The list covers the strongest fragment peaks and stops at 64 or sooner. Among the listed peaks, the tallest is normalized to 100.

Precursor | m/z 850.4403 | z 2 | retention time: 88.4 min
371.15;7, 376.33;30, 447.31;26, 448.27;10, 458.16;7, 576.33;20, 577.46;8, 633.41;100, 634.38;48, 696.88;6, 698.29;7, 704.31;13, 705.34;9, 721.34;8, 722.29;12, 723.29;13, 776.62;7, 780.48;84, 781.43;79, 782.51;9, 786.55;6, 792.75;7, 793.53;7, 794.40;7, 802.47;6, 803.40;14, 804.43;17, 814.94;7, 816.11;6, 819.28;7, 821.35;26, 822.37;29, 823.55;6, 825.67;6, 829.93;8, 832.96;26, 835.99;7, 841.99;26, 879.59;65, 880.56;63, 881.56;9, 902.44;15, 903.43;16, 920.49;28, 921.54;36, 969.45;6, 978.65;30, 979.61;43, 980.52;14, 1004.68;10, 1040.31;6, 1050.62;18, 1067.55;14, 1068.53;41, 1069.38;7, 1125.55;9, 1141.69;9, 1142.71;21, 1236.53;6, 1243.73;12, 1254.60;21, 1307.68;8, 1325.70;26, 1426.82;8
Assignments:
m/z 376.33: y1 +K(+229.16)
m/z 447.31: y2 +A
m/z 576.33: y3 +E
m/z 633.41: y4 +G
m/z 780.48: y5 +F
m/z 879.59: y6 +V
m/z 978.65: y7 +V
m/z 1141.69: y8 +Y
m/z 458.16: b5
m/z 722.29: b7 +TY
m/z 821.35: b8 +V
m/z 920.49: b9 +V
m/z 1067.55: b10 +F
m/z 1426.82: y11-H2O
m/z 704.31: b7-H2O
m/z 803.40: b8-H2O
m/z 902.44: b9-H2O
m/z 448.27: y2 iso1
m/z 577.46: y3 iso1
m/z 634.38: y4 iso1
Best candidate: SPASDTYVVFGEAK(+229.16) (99%)
Modified residues: a TMT 6/10/11-plex tag on K14
Elemental formula: C74[13C]4H119N16[15N]O25
Theoretical neutral mass: 1698.8668 Da
Precursor error: -0.4 ppm
Backbone bonds with an ion: 9 of 13
Organism: Homo sapiens
Neutral mass: 1698.866 Da

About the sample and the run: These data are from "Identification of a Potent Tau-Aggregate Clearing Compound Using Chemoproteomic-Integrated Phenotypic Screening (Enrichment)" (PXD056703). Species of origin: Homo sapiens. Sample conditions: strain: SH-SY5Y; material: cell lysate; extract: streptavidin enrichment of probe-labelled proteins. Proteins were subjected to digestion with trypsin. Instrument used: Orbitrap Fusion Lumos. Fragmentation used: CID. Fragment tolerance: 0.5 m/z.